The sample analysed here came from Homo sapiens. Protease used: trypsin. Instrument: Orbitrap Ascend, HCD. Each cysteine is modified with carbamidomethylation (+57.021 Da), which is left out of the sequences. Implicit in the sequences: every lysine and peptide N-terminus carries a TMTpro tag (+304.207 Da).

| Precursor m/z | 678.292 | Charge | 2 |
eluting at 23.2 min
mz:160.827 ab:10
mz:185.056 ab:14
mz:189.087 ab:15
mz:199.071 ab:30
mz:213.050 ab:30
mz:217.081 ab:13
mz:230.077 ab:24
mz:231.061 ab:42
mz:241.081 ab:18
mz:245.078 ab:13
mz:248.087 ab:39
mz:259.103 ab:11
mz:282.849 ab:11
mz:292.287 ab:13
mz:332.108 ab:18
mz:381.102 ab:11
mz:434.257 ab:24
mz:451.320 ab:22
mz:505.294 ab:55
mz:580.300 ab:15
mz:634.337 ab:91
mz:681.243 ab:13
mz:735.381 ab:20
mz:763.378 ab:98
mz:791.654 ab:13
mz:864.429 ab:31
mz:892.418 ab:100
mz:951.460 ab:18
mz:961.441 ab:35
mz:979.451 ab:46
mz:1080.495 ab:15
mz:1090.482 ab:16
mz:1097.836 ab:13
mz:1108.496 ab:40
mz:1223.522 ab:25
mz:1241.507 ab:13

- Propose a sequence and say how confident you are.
  EAEEESEDN (confidence 99%)

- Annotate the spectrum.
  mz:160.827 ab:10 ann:?
mz:185.056 ab:14 ann:?
mz:189.087 ab:15 ann:int ES-CO
mz:199.071 ab:30 ann:int ES-H2O
mz:213.050 ab:30 ann:?
mz:217.081 ab:13 ann:int ES
mz:230.077 ab:24 ann:y2-H2O
mz:231.061 ab:42 ann:y2-NH3
mz:241.081 ab:18 ann:?
mz:245.078 ab:13 ann:int ED
mz:248.087 ab:39 ann:y2
mz:259.103 ab:11 ann:?
mz:282.849 ab:11 ann:?
mz:292.287 ab:13 ann:?
mz:332.108 ab:18 ann:int SED
mz:381.102 ab:11 ann:?
mz:434.257 ab:24 ann:b1
mz:451.320 ab:22 ann:?
mz:505.294 ab:55 ann:b2
mz:580.300 ab:15 ann:?
mz:634.337 ab:91 ann:b3
mz:681.243 ab:13 ann:?
mz:735.381 ab:20 ann:a4
mz:763.378 ab:98 ann:b4
mz:791.654 ab:13 ann:?
mz:864.429 ab:31 ann:a5
mz:892.418 ab:100 ann:b5
mz:951.460 ab:18 ann:a6
mz:961.441 ab:35 ann:b6-H2O
mz:979.451 ab:46 ann:b6
mz:1080.495 ab:15 ann:a7
mz:1090.482 ab:16 ann:b7-H2O
mz:1097.836 ab:13 ann:?
mz:1108.496 ab:40 ann:b7
mz:1223.522 ab:25 ann:b8
mz:1241.507 ab:13 ann:?

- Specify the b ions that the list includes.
  b1, b2, b3, b4, b5, b6, b7 and b8.